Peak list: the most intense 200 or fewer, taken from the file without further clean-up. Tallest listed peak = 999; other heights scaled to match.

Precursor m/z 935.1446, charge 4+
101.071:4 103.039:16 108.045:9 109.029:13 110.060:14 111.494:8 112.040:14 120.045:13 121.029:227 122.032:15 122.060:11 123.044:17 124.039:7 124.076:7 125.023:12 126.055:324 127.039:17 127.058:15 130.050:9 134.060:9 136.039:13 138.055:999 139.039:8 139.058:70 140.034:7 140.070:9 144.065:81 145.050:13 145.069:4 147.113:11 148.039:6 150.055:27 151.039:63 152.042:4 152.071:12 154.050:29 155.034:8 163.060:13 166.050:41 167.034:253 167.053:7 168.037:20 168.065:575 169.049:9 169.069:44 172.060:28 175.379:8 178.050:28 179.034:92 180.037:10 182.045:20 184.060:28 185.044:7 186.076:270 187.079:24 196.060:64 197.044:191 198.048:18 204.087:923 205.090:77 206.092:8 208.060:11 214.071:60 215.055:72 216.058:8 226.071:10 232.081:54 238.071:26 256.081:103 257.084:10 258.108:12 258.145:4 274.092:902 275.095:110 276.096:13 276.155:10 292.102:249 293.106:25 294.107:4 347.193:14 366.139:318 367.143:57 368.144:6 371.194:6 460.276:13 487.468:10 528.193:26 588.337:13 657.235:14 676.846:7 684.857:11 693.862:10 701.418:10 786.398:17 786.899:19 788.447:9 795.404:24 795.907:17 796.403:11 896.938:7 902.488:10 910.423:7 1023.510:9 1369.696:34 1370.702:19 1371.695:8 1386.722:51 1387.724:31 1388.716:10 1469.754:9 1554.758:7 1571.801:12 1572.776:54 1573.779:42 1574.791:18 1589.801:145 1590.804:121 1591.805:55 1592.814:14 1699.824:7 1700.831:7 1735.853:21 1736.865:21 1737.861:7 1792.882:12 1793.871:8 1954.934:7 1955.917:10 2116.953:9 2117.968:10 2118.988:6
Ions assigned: 147.113 y1 +K, 276.155 y2 +E, 347.193 y3 +A, 460.276 y4 +L, 588.337 y5 +Q, 902.488 y8 +NSL, 258.108 b2 +QE, 258.145 y2-H2O, 138.055 oxonium HexNAc fragment, 144.065 oxonium HexNAc fragment, 168.065 oxonium HexNAc-2H2O, 186.076 oxonium HexNAc-H2O, 204.087 oxonium HexNAc, 274.092 oxonium NeuAc-H2O, 292.102 oxonium NeuAc, 366.139 oxonium HexHexNAc, 528.193 oxonium Hex2HexNAc, 657.235 oxonium HexHexNAcNeuAc, 795.404 Y1 2+, 1386.722 Y0, 1589.801 Y1, 1735.853 Y1+Fuc, 1792.882 Y2, 101.071 imm. Q, 139.058 oxonium HexNAc fragment M+1, 145.069 oxonium HexNAc fragment M+1, 169.069 oxonium HexNAc-2H2O M+1, 187.079 oxonium HexNAc-H2O M+1, 205.090 oxonium HexNAc M+1, 206.092 oxonium HexNAc M+2, 275.095 oxonium NeuAc-H2O M+1, 276.096 oxonium NeuAc-H2O M+2, 293.106 oxonium NeuAc M+1, 294.107 oxonium NeuAc M+2, 367.143 oxonium HexHexNAc M+1, 368.144 oxonium HexHexNAc M+2, 795.907 Y1 2+ M+1, 796.403 Y1 2+ M+2, 1387.724 Y0 M+1, 1590.804 Y1 M+1, 1591.805 Y1 M+2, 1592.814 Y1 M+3, 1736.865 Y1+Fuc M+1, 1737.861 Y1+Fuc M+2, 1793.871 Y2 M+1
Call: QELN[Glycan:HexNAc4Hex5Fuc1NeuAc2]NSLQLAEK 90%
Modifications: an N-glycan of composition HexNAc4Hex5Fuc1NeuAc2 on N4 | Formula: C148H245N23O87 | Calculated monoisotopic mass: 3736.5454 Da | Mass error: +1.0 ppm | Share of listed intensity explained: 68% | Bonds covered: 7 of 11 | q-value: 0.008 | From protein: Clusterin (CLU, Q29482) | Measured neutral mass: 3736.549 Da

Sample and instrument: The sample analysed here came from Equus caballus. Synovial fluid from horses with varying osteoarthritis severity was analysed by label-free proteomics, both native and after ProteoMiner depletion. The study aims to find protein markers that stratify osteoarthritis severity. The sample: material: synovial fluid; extract: ProteoMiner depleted. The sample was digested using trypsin. Data were collected on Q Exactive.